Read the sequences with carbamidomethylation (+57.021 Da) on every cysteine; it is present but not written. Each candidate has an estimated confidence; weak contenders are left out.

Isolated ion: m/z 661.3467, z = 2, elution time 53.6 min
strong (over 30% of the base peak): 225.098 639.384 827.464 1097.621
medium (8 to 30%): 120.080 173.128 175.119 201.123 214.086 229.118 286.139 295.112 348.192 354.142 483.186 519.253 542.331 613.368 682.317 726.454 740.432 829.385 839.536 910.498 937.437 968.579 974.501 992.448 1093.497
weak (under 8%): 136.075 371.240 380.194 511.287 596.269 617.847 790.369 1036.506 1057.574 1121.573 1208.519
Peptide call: SLFM(+15.99)STPPGQIK [99%]
Modified residues: oxidation on M4
Precursor mass error: +3.1 ppm
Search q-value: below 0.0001
Source protein: Trichohyalin (TGME49_225200, S8EXC3)
Organism: Toxoplasma gondii
Precursor neutral mass: 1320.679 Da
Order taken from the database: S1-L2, P8-K12
Fragment assignments:
639.38  y6
827.46  y8
201.12  b2
120.08  Imm-F
173.13  a2
974.50  y9
740.43  y7
542.33  y5
348.19  b3
910.50  y9-CH4SO
295.11  int FM(+15.99)
286.14  int STP
1121.57  y10
380.19  int PPGQ
1057.57  y10-CH4SO
Likely also present: SHEEIIIEVPR, charge 2, m/z 661.36; its peaks: y1 175.12, b2 225.10, b3 354.14, y3 371.24, b4 483.19, b5 596.27, y5 613.37, y6 726.45, y7 839.54, y8 968.58, y9 1097.62

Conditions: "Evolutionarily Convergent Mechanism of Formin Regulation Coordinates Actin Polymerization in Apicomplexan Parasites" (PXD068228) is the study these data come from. The sample was sourced from Toxoplasma gondii ME49. Recorded for this sample: strain: ME49; extract: in-gel tryptic digest. The digest was prepared with trypsin. Run on Orbitrap Eclipse.